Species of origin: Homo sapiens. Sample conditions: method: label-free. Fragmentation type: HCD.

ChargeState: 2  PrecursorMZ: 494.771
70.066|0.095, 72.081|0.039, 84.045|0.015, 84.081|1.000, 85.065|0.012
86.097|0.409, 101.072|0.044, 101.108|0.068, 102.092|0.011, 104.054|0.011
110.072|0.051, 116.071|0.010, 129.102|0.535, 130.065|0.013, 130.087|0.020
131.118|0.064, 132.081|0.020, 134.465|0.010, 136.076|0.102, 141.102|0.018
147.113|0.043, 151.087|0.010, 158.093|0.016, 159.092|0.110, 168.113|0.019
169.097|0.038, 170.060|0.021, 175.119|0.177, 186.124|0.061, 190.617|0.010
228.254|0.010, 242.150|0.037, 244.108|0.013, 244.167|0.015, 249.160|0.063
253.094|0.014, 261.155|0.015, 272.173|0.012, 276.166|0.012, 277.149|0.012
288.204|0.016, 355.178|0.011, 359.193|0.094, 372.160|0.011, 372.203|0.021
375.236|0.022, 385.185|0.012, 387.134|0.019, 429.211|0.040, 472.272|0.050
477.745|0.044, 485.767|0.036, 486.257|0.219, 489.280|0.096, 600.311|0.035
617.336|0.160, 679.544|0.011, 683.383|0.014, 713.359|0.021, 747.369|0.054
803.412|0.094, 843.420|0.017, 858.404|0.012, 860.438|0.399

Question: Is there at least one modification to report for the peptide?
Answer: Modifications to report: none.

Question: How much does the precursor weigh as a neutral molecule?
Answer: From (m/z − 1.00728) × 2 we get 987.527 Da.

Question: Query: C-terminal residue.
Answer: The residue is arginine (R).

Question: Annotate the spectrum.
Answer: 175.12 is y1; 288.20 is y2; 375.24 is y3; 489.28 is y4; 617.34 is y5; 803.41 is y6; 860.44 is y7; 186.12 is b2; 372.20 is b3; 158.09 is y1-NH3; 600.31 is y5-NH3; 843.42 is y7-NH3; 168.11 is b2-H2O; 169.10 is b2-NH3; 355.18 is b3-NH3; 101.11 is a1; 485.77 is precursor-H2O^2; 486.26 is precursor-NH3^2; 244.11 is int GW; 84.05 is immonium Q-NH3; 84.08 is immonium K-NH3; 86.10 is immonium L/I; 101.07 is immonium Q; 159.09 is immonium W

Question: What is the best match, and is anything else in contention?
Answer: KGWQNSIR
Reliability: firm, 99%

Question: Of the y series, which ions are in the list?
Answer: y1, y2, y3, y4, y5, y6 and y7.

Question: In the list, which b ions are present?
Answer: b2 and b3.